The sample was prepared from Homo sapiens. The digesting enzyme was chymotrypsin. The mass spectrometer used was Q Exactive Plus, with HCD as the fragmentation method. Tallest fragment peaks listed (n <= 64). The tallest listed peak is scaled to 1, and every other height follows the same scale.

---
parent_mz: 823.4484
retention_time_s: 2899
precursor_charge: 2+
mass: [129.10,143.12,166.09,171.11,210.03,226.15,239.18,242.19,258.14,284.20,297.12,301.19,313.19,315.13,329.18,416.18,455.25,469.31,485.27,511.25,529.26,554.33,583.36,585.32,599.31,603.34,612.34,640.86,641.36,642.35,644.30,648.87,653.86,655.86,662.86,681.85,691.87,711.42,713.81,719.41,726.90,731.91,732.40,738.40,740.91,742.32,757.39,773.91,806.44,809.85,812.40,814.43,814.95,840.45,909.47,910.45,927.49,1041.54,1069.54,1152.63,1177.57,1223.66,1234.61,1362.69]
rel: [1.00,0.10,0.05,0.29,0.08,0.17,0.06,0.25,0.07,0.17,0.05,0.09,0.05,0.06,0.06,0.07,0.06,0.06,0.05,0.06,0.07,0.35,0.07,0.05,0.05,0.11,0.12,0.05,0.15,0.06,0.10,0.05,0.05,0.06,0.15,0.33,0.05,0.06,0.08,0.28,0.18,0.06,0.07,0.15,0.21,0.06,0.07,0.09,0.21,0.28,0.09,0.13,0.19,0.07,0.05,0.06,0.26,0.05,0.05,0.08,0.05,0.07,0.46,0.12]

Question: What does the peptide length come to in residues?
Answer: Residue count: 16.

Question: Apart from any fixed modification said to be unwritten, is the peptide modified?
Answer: Negative.

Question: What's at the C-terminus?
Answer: Phenylalanine [F].

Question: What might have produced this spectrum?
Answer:
#1 VAIKGNQESPKATGVF [near certain, 99%]

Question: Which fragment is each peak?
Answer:
143.12 a(2)
166.09 y(1)
171.11 b(2)
226.15 internal PK
242.19 internal IK
258.14 internal TGV
284.20 b(3)
301.19 internal KAT
313.19 internal SPK
329.18 internal ATGV
469.31 b(5)
554.33 internal PKATGV
583.36 b(6)
603.34 b(12)-18^2
612.34 b(12)^2
653.86 b(13)-18^2
662.86 b(13)^2
681.85 y(13)^2
711.42 b(7)
719.41 y(7)
731.91 b(15)-18^2
732.40 b(15)-17^2
738.40 y(14)^2
740.91 b(15)^2
773.91 y(15)^2
806.44 y(8)
814.43 precursor-18^2
840.45 b(8)
909.47 b(9)-18
910.45 b(9)-17
927.49 b(9)
1152.63 b(11)
1177.57 y(11)
1223.66 b(12)
1234.61 y(12)
1362.69 y(13)

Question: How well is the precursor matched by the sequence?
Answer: Error in ppm: -0.8 (calculated m/z 823.4490).

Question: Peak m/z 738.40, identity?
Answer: The signal at m/z 738.40 is annotated y(14)^2: the last 14 residues (IKGNQESPKATGVF), charge 2+.

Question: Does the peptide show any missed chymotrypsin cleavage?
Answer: Count: 0.